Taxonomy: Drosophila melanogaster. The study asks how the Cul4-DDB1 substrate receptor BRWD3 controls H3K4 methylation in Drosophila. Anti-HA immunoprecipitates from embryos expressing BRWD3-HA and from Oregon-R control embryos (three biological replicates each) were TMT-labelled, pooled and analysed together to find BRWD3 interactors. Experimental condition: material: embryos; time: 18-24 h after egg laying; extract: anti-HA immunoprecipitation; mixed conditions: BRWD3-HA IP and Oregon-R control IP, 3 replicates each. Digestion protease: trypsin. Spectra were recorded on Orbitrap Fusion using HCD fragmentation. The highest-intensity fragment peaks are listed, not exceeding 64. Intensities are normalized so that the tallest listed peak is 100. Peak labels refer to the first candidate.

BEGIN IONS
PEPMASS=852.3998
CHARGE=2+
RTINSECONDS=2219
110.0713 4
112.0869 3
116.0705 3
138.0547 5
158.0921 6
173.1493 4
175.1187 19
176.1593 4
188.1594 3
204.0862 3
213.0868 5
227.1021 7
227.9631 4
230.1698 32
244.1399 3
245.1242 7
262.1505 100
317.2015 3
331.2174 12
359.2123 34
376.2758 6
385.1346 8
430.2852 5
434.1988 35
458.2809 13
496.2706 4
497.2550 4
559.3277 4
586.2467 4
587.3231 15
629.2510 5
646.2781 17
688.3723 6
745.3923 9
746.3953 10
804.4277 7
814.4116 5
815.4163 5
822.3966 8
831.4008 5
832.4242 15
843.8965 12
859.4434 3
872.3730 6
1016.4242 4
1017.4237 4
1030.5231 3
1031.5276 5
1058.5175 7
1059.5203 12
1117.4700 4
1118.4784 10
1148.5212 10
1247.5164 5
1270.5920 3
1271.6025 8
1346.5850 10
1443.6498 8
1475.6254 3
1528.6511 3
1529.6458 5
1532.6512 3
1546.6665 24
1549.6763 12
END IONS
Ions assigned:
- immonium R-NH3, 112.0869
- y1-NH3, 158.0921
- y1, 175.1187
- int. PD, 213.0868
- int. PE, 227.1021
- tag ion, 230.1698
- y2-H2O, 244.1399
- y2-NH3, 245.1242
- y2, 262.1505
- a1, 331.2174
- b1, 359.2123
- int. PDGD, 385.1346
- a2, 430.2852
- y4, 434.1988
- b2, 458.2809
- a3, 559.3277
- b3, 587.3231
- y6-NH3, 629.2510
- y6, 646.2781
- b4, 688.3723
- b5, 745.3923
- a6, 804.4277
- b6-H2O, 814.4116
- b6-H2O M+1, 815.4163
- b6, 832.4242
- y8, 872.3730
- y10, 1016.4242
- y10 M+1, 1017.4237
- a8, 1030.5231
- b8, 1058.5175
- y11, 1117.4700
- b10, 1270.5920
Peptide call: (tmt)-EVETGSPEPDGDSR
Posterior probability: 99%
Modified residues: a TMT 6/10/11-plex tag on the N-terminus
Monoisotopic mass: 1702.7849 Da
Share of listed intensity explained: 66%
Bonds covered: 10 of 13
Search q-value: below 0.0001
Precursor neutral mass: 1702.785 Da
Residues whose order the peaks leave open: P7-E8, P9-D10, G11-D12